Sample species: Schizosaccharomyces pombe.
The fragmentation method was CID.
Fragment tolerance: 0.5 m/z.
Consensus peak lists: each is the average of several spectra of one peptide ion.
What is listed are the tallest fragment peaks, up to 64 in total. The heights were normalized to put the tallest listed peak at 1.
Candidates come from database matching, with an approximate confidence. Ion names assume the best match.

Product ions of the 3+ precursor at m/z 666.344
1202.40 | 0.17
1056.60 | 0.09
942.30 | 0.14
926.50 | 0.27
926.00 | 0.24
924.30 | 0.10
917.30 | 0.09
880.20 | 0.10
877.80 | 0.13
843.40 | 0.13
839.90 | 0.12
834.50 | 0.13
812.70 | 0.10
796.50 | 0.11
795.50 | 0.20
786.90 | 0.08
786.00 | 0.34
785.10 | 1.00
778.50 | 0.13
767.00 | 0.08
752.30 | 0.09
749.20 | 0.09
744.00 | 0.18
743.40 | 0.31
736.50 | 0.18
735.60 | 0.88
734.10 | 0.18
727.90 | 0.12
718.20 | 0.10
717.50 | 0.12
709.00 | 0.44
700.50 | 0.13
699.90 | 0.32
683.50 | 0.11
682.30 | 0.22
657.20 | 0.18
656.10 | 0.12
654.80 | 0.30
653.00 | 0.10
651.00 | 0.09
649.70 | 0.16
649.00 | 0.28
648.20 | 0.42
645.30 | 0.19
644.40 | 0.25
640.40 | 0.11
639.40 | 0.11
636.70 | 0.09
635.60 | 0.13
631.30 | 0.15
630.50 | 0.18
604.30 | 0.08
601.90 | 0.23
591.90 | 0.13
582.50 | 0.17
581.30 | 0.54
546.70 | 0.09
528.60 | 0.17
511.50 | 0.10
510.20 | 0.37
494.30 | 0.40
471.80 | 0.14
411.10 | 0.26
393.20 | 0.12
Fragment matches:
494.30 y4
581.30 y5
682.30 y6
795.50 y7
635.60 y11++
699.90 y12++
735.60 y13++
785.10 y14++
834.50 y15++
843.40 b8
601.90 b11++
709.00 b13++
752.30 b14++
743.40 b14-H2O++
471.80 b9++ or y8++
528.60 b10++ or y9++
942.30 y8 or b9
796.50 y7 13C
First choice: ELSVVAEDVIM(ox)ITSSIM(ox)K
Probability: 0.99
Modifications: oxidation on M11 and oxidation on M17
Monoisotopic mass: 1996.0108 Da
Explained intensity: 43%
Cleavages seen: 10 of 17
Residues the ladder does not order: E1-S3, V9-M11, S15-K18